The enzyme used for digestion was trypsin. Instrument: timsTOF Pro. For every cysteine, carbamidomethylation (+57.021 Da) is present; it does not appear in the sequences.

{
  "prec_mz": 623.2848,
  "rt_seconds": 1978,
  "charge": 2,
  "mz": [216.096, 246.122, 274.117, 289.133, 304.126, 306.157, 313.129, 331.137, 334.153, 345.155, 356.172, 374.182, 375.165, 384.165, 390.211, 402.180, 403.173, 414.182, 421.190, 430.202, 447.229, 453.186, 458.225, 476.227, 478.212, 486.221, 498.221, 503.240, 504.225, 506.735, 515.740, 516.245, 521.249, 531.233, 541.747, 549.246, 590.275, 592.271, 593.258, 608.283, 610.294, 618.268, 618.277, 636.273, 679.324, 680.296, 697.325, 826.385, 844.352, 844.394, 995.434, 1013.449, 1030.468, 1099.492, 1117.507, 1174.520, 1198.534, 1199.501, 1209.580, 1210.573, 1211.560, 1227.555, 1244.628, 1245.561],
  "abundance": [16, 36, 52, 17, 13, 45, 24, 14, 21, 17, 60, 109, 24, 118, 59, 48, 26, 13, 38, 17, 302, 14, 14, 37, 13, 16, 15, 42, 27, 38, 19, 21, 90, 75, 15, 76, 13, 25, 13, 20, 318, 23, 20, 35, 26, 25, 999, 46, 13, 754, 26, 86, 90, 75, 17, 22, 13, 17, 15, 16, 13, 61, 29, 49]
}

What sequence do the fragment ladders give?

The precursor, m/z 623.2848 with charge state 2+, has neutral mass 1244.555 Da.

y ladder, starting at 19.018 for water plus a proton, read from the C-terminus:
y ion 390.211: +371.193 = an unresolved gap
y ion 447.229: +57.018 = G
y ion 610.294: +163.065 = Y
y ion 697.325: +87.031 = S
y ion 844.394: +147.069 = F
y ion 1030.468: +186.074 = W
y ion 1117.507: +87.039 = S
y ion 1174.520: +57.013 = G
Remaining mass between the last y ion and MH+: 71.04 = A

Starting from a proton (1.007), the b series reads from the N-terminus:
b ion 216.096: +215.089 = a gap consistent with N + T, or Q + S
b ion 402.180: +186.084 = W
b ion 549.246: +147.066 = F
b ion 636.273: +87.027 = S

Reading, N- to C-terminus: AGSWFSYG[gap 371.193] (unresolved stretches are given as masses).

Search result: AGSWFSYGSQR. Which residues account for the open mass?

- SQR: calculated 371.192, observed 371.193
Whole peptide: calculated 1244.557 Da, measured 1244.555.

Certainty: 0.99
Fragment assignments: {"b3": 216.10, "int(SW-CO)": 246.12, "int(SW)": 274.12, "int(WF-CO)": 306.16, "int(GSW-H2O)": 313.13, "int(GSW)": 331.14, "int(WF)": 334.15, "a4": 374.18, "b4-H2O": 384.17, "y3": 390.21, "b4": 402.18, "int(SWF-H2O)": 403.17, "y7-NH3++": 414.18, "int(SWF)": 421.19, "y4-NH3": 430.20, "y4": 447.23, "int(GSWF)": 478.21, "y8-H2O++": 506.74, "y8++": 515.74, "y8++ isotope": 516.25, "a5": 521.25, "b5-H2O": 531.23, "b5": 549.25, "y5-NH3": 593.26, "a6": 608.28, "y5": 610.29, "b6-H2O": 618.27, "b6": 636.27, "y6-H2O": 679.32, "y6-NH3": 680.30, "y6": 697.33, "y7-H2O": 826.39, "y7": 844.39, "y8-NH3": 1013.45, "y8": 1030.47, "y9-H2O": 1099.49, "y9": 1117.51, "y10": 1174.52, "p": 1245.56}